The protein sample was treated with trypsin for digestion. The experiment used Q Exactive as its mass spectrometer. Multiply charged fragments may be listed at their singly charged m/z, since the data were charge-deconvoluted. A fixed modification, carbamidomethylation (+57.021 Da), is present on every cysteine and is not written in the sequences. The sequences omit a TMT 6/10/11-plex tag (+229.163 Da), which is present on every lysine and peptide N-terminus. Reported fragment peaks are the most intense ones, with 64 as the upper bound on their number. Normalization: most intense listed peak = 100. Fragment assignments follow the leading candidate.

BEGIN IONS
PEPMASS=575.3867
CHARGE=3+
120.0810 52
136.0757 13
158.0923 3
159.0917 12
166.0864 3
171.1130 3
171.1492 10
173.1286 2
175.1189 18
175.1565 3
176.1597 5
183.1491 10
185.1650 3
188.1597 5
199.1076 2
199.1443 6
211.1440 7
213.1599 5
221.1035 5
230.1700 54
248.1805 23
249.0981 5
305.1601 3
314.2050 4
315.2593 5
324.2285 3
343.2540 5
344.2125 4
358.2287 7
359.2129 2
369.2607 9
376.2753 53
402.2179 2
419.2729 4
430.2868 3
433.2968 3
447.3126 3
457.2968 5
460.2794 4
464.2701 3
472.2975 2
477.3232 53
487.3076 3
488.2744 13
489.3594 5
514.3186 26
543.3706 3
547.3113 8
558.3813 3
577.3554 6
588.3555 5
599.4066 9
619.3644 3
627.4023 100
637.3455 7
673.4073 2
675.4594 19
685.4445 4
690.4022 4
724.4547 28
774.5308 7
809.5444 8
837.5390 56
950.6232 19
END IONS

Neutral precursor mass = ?
1723.138 Da, calculated as (m/z − 1.00728) × 3.

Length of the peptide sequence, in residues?
Number of residues: 12.

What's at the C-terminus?
K (lysine).

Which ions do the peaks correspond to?
376.2753 y1
477.3232 y2
675.4594 y4
774.5308 y5
344.2125 b1
457.2968 b2
514.3186 b3
627.4023 b4
724.4547 b5
837.5390 b6
950.6232 b7
558.3813 y3-H2O
599.4066 a4
809.5444 a6
171.1130 internal LG
171.1492 internal VV-CO
183.1491 internal LP-CO
185.1650 internal IV-CO
199.1443 internal VV
211.1440 internal LP
213.1599 internal IV
324.2285 internal LPI
230.1700 cleaved tag

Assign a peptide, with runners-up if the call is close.
- NLGLPIIVVVTK (0.99)

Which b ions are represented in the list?
b1, b2, b3, b4, b5, b6 and b7.

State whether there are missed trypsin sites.
Missed cleavages: none.